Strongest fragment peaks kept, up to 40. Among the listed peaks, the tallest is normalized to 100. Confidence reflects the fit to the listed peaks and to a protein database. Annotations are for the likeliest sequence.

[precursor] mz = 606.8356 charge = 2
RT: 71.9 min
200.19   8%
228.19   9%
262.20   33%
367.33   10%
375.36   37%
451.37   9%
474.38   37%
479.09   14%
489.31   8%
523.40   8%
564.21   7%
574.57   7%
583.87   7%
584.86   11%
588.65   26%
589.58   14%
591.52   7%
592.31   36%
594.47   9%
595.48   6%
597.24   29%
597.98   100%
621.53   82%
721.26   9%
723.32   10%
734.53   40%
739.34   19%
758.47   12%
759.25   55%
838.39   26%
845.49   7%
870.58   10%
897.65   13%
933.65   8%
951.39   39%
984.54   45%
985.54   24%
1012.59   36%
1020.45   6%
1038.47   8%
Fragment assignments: y2 +SR at 262.20 | y3 +L at 375.36 | y4 +V at 474.38 | y5 +F at 621.53 | y6 +L at 734.53 | y7 +Y at 897.65 | y8 +D at 1012.59 | b4 at 479.09 | b5 +L at 592.31 | b6 +F at 739.34 | b7 +V at 838.39 | b8 +L at 951.39 | b9 +S at 1038.47 | b5-H2O at 574.57 | b6-H2O at 721.26 | b8-H2O at 933.65 | b9-H2O at 1020.45 | a4 at 451.37 | a5 at 564.21 | prec-H2O²⁺ at 597.98
Match: LSDYLFVLSR
How sure: almost certain
Modified residues: none; Elemental formula: C57H89N13O16; Calculated mass: 1211.6550 Da; Explained intensity: 64%; Cleavages seen: 8 of 9

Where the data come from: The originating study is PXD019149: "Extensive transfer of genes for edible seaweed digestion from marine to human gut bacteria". The sample was prepared from Bacteroides thetaiotaomicron. Experimental condition: strain: 3731. The proteins were cleaved with trypsin. The instrument was LTQ Orbitrap Classic, and the fragmentation method was CID. Fragment m/z values are accurate only to about 0.5.